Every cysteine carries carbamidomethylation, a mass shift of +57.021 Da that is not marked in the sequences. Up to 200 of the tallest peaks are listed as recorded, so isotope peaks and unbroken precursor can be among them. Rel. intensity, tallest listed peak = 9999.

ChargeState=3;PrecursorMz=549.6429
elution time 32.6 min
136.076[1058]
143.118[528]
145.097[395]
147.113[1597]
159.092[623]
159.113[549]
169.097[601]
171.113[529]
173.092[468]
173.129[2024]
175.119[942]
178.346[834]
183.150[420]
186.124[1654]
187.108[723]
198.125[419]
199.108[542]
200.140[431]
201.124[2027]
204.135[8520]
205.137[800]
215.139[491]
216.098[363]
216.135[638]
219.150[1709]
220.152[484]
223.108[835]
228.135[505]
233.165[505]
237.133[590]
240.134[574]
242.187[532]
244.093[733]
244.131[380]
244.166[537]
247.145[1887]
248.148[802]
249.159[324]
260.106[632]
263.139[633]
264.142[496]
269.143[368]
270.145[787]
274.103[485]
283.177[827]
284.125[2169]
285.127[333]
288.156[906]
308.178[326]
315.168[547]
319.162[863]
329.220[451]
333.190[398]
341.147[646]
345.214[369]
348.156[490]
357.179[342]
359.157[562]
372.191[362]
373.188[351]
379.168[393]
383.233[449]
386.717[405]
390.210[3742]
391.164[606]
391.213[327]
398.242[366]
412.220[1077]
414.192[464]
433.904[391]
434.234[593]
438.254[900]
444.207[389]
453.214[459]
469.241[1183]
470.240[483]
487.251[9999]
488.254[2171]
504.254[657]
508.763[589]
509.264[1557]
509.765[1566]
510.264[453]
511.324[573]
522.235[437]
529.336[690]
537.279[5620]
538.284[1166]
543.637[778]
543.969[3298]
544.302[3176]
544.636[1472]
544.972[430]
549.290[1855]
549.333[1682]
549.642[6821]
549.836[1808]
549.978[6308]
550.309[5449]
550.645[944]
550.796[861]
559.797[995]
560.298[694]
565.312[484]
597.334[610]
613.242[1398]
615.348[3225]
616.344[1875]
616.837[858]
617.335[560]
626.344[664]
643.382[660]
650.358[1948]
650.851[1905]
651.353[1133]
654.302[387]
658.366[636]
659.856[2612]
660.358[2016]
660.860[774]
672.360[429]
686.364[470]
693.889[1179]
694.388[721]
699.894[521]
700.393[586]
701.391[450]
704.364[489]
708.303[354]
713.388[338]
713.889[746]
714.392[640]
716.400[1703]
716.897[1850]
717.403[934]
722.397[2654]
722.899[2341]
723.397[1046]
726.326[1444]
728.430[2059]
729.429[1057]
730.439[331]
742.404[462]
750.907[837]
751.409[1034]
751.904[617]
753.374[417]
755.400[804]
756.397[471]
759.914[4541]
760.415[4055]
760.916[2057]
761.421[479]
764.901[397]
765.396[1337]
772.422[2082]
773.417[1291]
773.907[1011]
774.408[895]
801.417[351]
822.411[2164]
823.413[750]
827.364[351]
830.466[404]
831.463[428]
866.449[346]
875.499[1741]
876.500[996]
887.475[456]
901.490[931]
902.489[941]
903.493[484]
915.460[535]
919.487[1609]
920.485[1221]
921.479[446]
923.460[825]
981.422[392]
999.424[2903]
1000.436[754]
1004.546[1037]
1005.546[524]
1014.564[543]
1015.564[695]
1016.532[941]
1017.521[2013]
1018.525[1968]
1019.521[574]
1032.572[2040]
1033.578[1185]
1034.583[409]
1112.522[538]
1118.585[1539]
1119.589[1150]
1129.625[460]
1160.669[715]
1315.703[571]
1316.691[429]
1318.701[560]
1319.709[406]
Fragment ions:
y1+	147.113
internal-PA	169.097
internal-SL-CO	173.129
y2-H2O+	186.124
y2-NH3+	187.108
b2-H2O+	198.125
b2-NH3+	199.108
internal-IN-CO	200.140
internal-SL	201.124
y2+	204.135
y2+ isotope	205.137
internal-NE-CO	216.098
b2+	216.135
internal-IN	228.135
internal-LK	242.187
internal-NE	244.093
y5++	244.131
internal-SLS-H2O	270.145
internal-PAD	284.125
internal-PAD isotope	285.127
internal-SLS	288.156
y6++	308.178
internal-SIN	315.168
y3+	319.162
b3+	329.220
internal-PADG	341.147
internal-INE	357.179
y4-H2O+	372.191
b7++	386.717
internal-NEF	391.164
b4-H2O+	398.242
internal-KPAD	412.220
y8++	438.254
internal-SINE	444.207
y5-H2O+	469.241
y5-H2O+ isotope	470.240
y5+	487.251
y5+ isotope	488.254
b5-H2O+	511.324
b5+	529.336
p-H2O+++	543.637
p-NH3+++	543.969
p-NH3+++ isotope	544.302
p-NH3+++ 2nd isotope	544.636
p-NH3+++ 3rd isotope	544.972
p+++	549.642
p+++ isotope	549.978
p+++ 2nd isotope	550.309
p+++ 3rd isotope	550.645
y10++	559.797
y10++ isotope	560.298
y6-H2O+	597.334
y6+	615.348
b6+	643.382
y12-H2O++	650.851
y12-H2O++ isotope	651.353
y12++	659.856
y12++ isotope	660.358
y12++ 2nd isotope	660.860
b13-H2O++	713.388
b13-NH3++	713.889
b13-NH3++ isotope	714.392
y13++	716.400
y13++ isotope	716.897
y13++ 2nd isotope	717.403
b13++	722.397
b13++ isotope	722.899
b13++ 2nd isotope	723.397
y7+	728.430
y7+ isotope	729.429
y7+ 2nd isotope	730.439
b14++	750.907
b14++ isotope	751.409
b14++ 2nd isotope	751.904
b7-NH3+	755.400
b7-NH3+ isotope	756.397
y14++	759.914
y14++ isotope	760.415
y14++ 2nd isotope	760.916
y14++ 3rd isotope	761.421
b7+	772.422
y8+	875.499
y8+ isotope	876.500
b8+	919.487
b8+ isotope	920.485
y9+	1004.546
y9+ isotope	1005.546
b9-H2O+	1014.564
b9+	1032.572
b9+ isotope	1033.578
b9+ 2nd isotope	1034.583
y10+	1118.585
y10+ isotope	1119.589
b10+	1160.669
y12+	1318.701
y12+ isotope	1319.709
Putative peptide: KSLSINEFLKPADGK
Posterior probability: 99%
Mods: none | Precursor mass error: +1.8 ppm | Bond coverage: 12 of 14 | Residues whose order the peaks leave open: S4-I5, P11-A12
Another precursor seems to contribute: VHSECLTGDIFGSAR (3+), giving y1+ 175.119, b2+ 237.133, y3+ 333.190, y4+ 390.210, y5+ 537.279, b5+ 613.242, y6+ 650.358, b6+ 726.326, y7+ 765.396, y8+ 822.411, y9+ 923.460, b9+ 999.424

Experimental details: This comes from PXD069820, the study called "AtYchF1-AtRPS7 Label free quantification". Sample source (organism): Arabidopsis thaliana. Sample details: material: whole seedlings; time: 11 days old. Digest: trypsin. Instrument used: Orbitrap Fusion Lumos. Fragmentation used: HCD.